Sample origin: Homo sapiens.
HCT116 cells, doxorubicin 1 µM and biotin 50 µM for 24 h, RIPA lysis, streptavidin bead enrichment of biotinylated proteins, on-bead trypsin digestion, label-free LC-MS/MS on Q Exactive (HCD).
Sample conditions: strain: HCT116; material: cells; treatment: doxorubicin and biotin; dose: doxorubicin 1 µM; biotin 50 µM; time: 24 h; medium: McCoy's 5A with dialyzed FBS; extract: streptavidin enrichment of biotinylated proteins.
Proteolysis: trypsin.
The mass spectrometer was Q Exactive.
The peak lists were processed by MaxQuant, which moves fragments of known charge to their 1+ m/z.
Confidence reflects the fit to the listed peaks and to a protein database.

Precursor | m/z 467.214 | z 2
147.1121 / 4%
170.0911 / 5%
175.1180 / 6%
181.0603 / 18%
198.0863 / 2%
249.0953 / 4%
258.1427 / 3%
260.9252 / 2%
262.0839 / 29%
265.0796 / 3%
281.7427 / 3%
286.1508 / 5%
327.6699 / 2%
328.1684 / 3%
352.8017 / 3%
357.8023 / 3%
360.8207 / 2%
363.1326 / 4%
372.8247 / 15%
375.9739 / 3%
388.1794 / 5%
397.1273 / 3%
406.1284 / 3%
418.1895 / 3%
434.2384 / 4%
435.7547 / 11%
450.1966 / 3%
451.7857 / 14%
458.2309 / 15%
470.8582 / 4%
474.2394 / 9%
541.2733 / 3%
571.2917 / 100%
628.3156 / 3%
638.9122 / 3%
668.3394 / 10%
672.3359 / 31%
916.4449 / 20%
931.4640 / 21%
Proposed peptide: NM[+15.9949]TPGQNR - probable, 95%
Mods: oxidation on M2; Elemental formula: C35H60N14O14S; Calculated mass: 932.4134 Da; Explained intensity: 49%; Bond coverage: 4 of 7; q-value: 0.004; From protein: Nuclear pore complex protein Nup153 (NUP153, P49790); Location: 411-418
Annotation:
y1+: 175.1180
b2-CH4SO+: 198.0863
b2+: 262.0839
y5++: 286.1508
y6-H2O++: 327.6699
b3+: 363.1326
y4+: 474.2394
y5+: 571.2917
y6+: 672.3359